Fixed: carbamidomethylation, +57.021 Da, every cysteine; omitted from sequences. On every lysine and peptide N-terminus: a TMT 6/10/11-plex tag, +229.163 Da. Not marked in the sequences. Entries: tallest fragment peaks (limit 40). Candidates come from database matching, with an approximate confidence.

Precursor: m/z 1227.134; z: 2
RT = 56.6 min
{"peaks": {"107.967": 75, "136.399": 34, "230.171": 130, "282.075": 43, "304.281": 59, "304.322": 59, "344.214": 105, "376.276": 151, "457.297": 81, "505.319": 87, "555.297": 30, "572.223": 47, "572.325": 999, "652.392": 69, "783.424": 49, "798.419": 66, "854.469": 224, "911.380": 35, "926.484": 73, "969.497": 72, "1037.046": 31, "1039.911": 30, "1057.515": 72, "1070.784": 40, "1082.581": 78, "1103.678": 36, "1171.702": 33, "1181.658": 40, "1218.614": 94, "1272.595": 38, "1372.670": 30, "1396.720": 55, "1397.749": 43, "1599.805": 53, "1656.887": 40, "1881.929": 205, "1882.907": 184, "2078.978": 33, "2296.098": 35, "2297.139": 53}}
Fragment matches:
ion	m/z
cleaved tag	230.17
b1	344.21
y1	376.28
b2	457.30
y2	505.32
b3-17	555.30
b3	572.33
y3	652.39
y4	783.42
b5	798.42
y5	854.47
b6	926.48
y6	969.50
b7	1057.52
y7	1082.58
y8	1181.66
p-17^2	1218.61
b9	1272.60
y10	1396.72
b12	1599.81
y14	1881.93
Best match: NLDPEQMSQVLDAMFEK
Confidence: 0.99
Matched intensity: 75%
Cleavages seen: 14 of 16
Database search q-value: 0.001
From protein: cAMP-dependent protein kinase type II-beta regulatory subunit (Prkar2b, P12369)
Protein positions: 155-171
Taxon: Rattus norvegicus
Order not shown by the fragments: P4-E5, S8-Q9

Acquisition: The sample was prepared from Rattus norvegicus. Digest: trypsin. MS2 spectra: HCD, acquired on Q Exactive HF.